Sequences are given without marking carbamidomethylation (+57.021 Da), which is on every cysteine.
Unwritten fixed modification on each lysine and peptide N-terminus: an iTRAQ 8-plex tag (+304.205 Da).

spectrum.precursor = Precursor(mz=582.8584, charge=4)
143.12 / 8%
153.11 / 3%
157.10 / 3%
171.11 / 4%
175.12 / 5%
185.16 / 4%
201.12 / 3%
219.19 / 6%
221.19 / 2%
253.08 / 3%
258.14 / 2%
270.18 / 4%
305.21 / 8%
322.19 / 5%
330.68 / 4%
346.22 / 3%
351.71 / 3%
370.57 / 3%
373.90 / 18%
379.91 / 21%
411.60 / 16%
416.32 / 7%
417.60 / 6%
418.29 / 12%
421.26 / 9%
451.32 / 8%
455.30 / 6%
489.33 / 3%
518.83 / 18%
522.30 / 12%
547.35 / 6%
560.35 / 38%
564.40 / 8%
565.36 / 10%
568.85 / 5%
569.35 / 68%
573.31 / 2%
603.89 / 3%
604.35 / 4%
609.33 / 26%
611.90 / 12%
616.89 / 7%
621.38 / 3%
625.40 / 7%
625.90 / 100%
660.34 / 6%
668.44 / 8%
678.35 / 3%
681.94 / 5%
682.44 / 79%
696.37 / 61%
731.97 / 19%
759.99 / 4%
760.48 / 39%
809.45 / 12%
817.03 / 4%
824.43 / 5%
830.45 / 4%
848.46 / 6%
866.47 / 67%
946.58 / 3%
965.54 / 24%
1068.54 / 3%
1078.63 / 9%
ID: IADKTLLVGLSSTVFR
Confidence: near certain, 99%
PTMs: only the fixed ones; Formula: C92[13C]14H182N26[15N]2O29; Theoretical neutral mass: 2327.4038 Da; Explained intensity: 76%; Bond coverage: 15 of 15; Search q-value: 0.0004; Protein match: Calcineurin-like phosphoesterase domain-containing protein (PTTT1_LOCUS41649, A0A8J9SC46); Residues: 163-178; Protein's organism: Phaeodactylum tricornutum; Precursor neutral mass: 2327.404 Da; Order taken from the database: none
Labelled peaks:
internal GL-CO	143.12
internal VG	157.10
internal GL	171.11
y1	175.12
internal LS	201.12
internal GLS	258.14
internal LVG	270.18
intact tag	305.21
y2	322.19
b1	418.29
y3	421.26
b2	489.33
b4^2+	518.83
y4	522.30
b5-H2O^2+	560.35
b5^2+	569.35
b3	604.35
y5	609.33
b6-H2O^2+	616.89
b6^2+	625.90
y6-H2O	678.35
b7^2+	682.44
y6	696.37
b8^2+	731.97
b9^2+	760.48
y7	809.45
b10^2+	817.03
y8-H2O	848.46
y8	866.47
y9	965.54
y10	1078.63

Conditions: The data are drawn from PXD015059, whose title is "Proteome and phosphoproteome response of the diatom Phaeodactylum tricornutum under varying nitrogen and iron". Taxon: Phaeodactylum tricornutum. Conditions of this sample: material: cells. Digestion protease: trypsin. Which instrument? LTQ Orbitrap Velos.